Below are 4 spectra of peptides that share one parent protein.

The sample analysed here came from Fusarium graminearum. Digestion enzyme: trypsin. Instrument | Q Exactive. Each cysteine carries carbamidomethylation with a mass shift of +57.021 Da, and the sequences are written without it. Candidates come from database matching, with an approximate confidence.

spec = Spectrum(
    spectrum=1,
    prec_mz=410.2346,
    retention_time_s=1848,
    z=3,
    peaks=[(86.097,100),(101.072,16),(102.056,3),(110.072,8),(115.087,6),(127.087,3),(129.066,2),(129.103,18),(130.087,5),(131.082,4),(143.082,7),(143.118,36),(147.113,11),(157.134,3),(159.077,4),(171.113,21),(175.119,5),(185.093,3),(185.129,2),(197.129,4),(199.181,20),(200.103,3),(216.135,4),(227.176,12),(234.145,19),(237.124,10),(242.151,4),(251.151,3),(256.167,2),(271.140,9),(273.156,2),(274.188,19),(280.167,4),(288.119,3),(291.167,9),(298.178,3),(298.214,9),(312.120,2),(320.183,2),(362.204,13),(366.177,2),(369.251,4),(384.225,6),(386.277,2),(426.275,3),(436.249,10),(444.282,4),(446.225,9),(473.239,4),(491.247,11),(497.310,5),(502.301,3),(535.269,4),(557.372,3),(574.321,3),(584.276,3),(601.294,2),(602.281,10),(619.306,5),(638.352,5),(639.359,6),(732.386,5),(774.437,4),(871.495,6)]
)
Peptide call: LIAAQLQEAGSK 0.99
Peak assignments:
| m/z | ion |
|---|---|
| 86.097 | imm(L/I) |
| 199.181 | a2 |
| 234.145 | y2 |
| 129.103 | y1-18 |
| 101.072 | imm(Q) |
| 362.204 | y4 |
| 227.176 | b2 |
| 491.247 | y5 |
| 147.113 | y1 |
| 602.281 | y6-17 |
| 237.124 | y5-18^2+ |
| 291.167 | y3 |
| 271.140 | int. AAQ |
| 298.214 | b3 |
| 143.082 | int. AA |
| 115.087 | int. AA-28 |
| 384.225 | int. IAAQ |
| 130.087 | y1-17 |
| 732.386 | y7 |
| 619.306 | y6 |
| 497.310 | b5 |
| 216.135 | y2-18 |
| 369.251 | b4 |
| 242.151 | int. QL |
| 473.239 | y5-18 |
| 102.056 | imm(E) |
| 157.134 | int. IA-28 |
| 200.103 | int. AQ |
| 129.066 | int. AG |
| 256.167 | int. IAA |
| 601.294 | y6-18 |
| 273.156 | y3-18 |
| 185.129 | int. IA |

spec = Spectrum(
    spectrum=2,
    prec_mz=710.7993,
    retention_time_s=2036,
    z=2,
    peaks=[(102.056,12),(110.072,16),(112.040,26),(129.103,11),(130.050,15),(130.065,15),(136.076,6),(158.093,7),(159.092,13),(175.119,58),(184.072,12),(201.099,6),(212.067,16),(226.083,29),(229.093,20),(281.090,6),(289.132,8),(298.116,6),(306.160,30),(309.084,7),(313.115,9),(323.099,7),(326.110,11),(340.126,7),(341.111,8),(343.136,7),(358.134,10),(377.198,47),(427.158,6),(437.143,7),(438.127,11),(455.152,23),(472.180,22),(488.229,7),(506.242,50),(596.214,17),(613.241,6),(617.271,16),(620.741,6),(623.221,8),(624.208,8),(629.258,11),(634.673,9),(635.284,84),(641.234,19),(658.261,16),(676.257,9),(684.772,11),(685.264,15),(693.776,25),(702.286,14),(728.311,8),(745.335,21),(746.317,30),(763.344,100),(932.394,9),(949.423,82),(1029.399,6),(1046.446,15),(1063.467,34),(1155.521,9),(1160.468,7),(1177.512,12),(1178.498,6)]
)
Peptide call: (ac)-SNNNWQEEAMR 0.99
Peak assignments:
| m/z | ion |
|---|---|
| 763.344 | y6 |
| 635.284 | y5 |
| 949.423 | y7 |
| 175.119 | y1 |
| 506.242 | y4 |
| 377.198 | y3 |
| 1063.467 | y8 |
| 306.160 | y2 |
| 746.317 | y6-17 |
| 226.083 | b2-18 |
| 455.152 | b4-17 |
| 472.180 | b4 |
| 745.335 | y6-18 |
| 229.093 | int. NN |
| 641.234 | b5-17 |
| 617.271 | y5-18 |
| 658.261 | b5 |
| 1046.446 | y8-17 |
| 130.050 | b1 |
| 702.286 | precursor-17^2+ |
| 159.092 | imm(W) |
| 1177.512 | y9 |
| 102.056 | a1 |
| 358.134 | b3 |
| 932.394 | y7-17 |
| 341.111 | b3-17 |
| 289.132 | y2-17 |
| 340.126 | b3-18 |
| 488.229 | y4-18 |
| 158.093 | y1-17 |
| 343.136 | int. NNN |
| 201.099 | int. NN-28 |

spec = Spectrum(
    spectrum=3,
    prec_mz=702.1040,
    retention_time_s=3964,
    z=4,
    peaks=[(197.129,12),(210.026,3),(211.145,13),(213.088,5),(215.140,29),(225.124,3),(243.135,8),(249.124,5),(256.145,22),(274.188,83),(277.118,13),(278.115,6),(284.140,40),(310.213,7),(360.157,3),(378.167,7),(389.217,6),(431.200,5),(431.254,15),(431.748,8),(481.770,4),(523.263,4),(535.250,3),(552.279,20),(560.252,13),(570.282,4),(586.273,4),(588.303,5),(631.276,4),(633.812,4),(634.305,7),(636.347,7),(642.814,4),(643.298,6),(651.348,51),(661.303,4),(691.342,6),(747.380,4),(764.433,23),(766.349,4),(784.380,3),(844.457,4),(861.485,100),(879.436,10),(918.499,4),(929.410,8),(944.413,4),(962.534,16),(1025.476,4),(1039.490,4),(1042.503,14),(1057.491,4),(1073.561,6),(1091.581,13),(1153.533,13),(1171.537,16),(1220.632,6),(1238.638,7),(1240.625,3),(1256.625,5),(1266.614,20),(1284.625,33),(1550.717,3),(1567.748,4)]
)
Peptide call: EIYNEGTHINIPWFETPIVYDVR 0.99
Peak assignments:
| m/z | ion |
|---|---|
| 861.485 | y7 |
| 274.188 | y2 |
| 651.348 | y5 |
| 284.140 | int. PW |
| 1284.625 | b11 |
| 215.140 | a2 |
| 764.433 | y6 |
| 256.145 | int. PW-28 |
| 552.279 | y4 |
| 1266.614 | b21^2+ |
| 962.534 | y8 |
| 1171.537 | b10 |
| 211.145 | int. IP |
| 1091.581 | y9 |
| 1153.533 | b10-18 |
| 277.118 | int. FE |
| 560.252 | int. PWFE |
| 243.135 | b2 |
| 634.305 | b11-17^2+ |
| 1238.638 | y10 |
| 378.167 | int. FET |
| 310.213 | int. PIV |
| 389.217 | y3 |
| 278.115 | int. YN |
| 691.342 | b12^2+ |
| 1073.561 | y9-18 |
| 1220.632 | y10-18 |
| 1256.625 | a11 |
| 249.124 | int. FE-28 |
| 588.303 | int. PIVYD |
| 844.457 | y7-17 |
| 1057.491 | b9 |
| 944.413 | b8 |
| 633.812 | b11-18^2+ |
| 631.276 | b5-18 |
| 642.814 | b11^2+ |
| 586.273 | b10^2+ |
| 1567.748 | b13 |
| 1039.490 | b9-18 |
| 661.303 | int. PWFET |
| 481.770 | y8^2+ |
| 360.157 | int. FET-18 |
| 784.380 | b13^2+ |
| 225.124 | b2-18 |
| 535.250 | y4-17 |

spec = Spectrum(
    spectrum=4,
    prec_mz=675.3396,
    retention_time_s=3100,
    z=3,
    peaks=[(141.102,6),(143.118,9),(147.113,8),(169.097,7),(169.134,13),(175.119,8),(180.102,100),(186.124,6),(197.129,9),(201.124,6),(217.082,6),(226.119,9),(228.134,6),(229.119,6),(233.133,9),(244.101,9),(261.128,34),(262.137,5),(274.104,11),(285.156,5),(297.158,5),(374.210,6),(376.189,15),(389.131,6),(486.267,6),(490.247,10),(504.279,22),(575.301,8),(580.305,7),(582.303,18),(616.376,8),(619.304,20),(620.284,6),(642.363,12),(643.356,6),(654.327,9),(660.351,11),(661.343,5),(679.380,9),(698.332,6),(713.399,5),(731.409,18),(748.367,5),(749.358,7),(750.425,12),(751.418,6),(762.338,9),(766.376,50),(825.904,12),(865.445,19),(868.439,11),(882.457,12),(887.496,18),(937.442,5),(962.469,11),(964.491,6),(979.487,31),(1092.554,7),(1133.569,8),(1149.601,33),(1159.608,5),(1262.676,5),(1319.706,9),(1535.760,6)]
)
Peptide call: LM(ox)LDSEGLGLNVFDKNDK 0.99
Peak assignments:
| m/z | ion |
|---|---|
| 766.376 | y6 |
| 261.128 | b2 |
| 1149.601 | y10 |
| 979.487 | y8 |
| 504.279 | y4 |
| 619.304 | y5 |
| 865.445 | y7 |
| 376.189 | y3 |
| 882.457 | y16^2+ |
| 825.904 | y15^2+ |
| 660.351 | y12^2+ |
| 868.439 | b9-64 |
| 962.469 | y8-17 |
| 274.104 | int. SEG |
| 490.247 | y8^2+ |
| 1319.706 | y12 |
| 197.129 | b2-64 |
| 233.133 | a2 |
| 762.338 | b7 |
| 147.113 | y1 |
| 575.301 | y10^2+ |
| 749.358 | y6-17 |
| 1092.554 | y9 |
| 217.082 | int. SE |
| 374.210 | b3 |
| 228.134 | int. LN |
| 486.267 | y4-18 |
| 229.119 | int. LD |
| 1535.760 | y14 |
| 389.131 | int. DSEG |
| 201.124 | int. LD-28 |
| 262.137 | y2 |
| 285.156 | int. GLN |
| 1262.676 | y11 |
| 748.367 | y6-18 |

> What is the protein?
Prohibitin (FUG_LOCUS257758, A0A2H3FTM4, Gibberella zeae).

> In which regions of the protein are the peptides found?
SNNNWQEEAMR (2-12), EIYNEGTHINIPWFETPIVYDVR (76-98), LIAAQLQEAGSK (273-284), LMLDSEGLGLNVFDKNDK (287-304).

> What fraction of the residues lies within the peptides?
Residues covered: 64; residues in the protein: 305; coverage: 21%.